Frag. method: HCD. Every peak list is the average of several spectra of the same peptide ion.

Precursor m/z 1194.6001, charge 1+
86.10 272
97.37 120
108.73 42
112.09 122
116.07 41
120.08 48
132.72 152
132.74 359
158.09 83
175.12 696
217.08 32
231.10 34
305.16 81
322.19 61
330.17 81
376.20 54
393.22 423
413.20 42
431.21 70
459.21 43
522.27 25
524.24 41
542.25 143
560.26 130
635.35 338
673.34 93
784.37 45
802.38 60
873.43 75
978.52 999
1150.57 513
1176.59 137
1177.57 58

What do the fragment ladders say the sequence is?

The precursor is at m/z 1194.6001, its charge is 1+, and its neutral mass is 1193.593 Da.

y series, C-terminal residue first, counted from water plus a proton (19.018):
y1 175.12: +156.10 = R
y2 322.19: +147.07 = F
y3 393.22: +71.03 = A
y4 522.27: +129.05 = E
y5 635.35: +113.08 = L/I
y? 978.52: +343.17 = a gap that this step does not resolve
The gap from the last y ion to the whole peptide (MH+) is 216.08, which corresponds to maybe C + L/I, or D + T, or E + S; order not shown

Reading the b ions from the N-terminus, with a proton (1.007) as the start:
b2 217.08: +216.07 = maybe D + T, or E + S; order not shown
b3 330.17: +113.09 = L/I
b4 431.21: +101.04 = T
b5 560.26: +129.05 = E
b6 673.34: +113.08 = L/I
b7 802.38: +129.04 = E
b8 873.43: +71.05 = A
Going from the last b ion to the whole peptide (MH+ minus water): 303.16 = maybe F + R; order not shown

From these steps alone: <216.07>LTELEAFR. Each L may be isoleucine.

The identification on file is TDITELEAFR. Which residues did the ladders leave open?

TD accounts for the 216.07 gap (calc. 216.075).
The whole peptide comes to 1193.593 Da, against 1193.593 measured.

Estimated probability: 0.99
Assigned peaks: 86.10 [L/I immonium]; 112.09 [R-NH3 immonium]; 120.08 [F immonium]; 175.12 [y1]; 217.08 [b2]; 231.10 [int. TE]; 322.19 [y2]; 330.17 [b3]; 393.22 [y3]; 431.21 [b4]; 459.21 [int. DITE]; 522.27 [y4]; 542.25 [b5-H2O]; 560.26 [b5]; 635.35 [y5]; 673.34 [b6]; 784.37 [b7-H2O]; 802.38 [b7]; 873.43 [b8]; 978.52 [y8]; 1176.59 [precursor-H2O]; 1177.57 [precursor-NH3]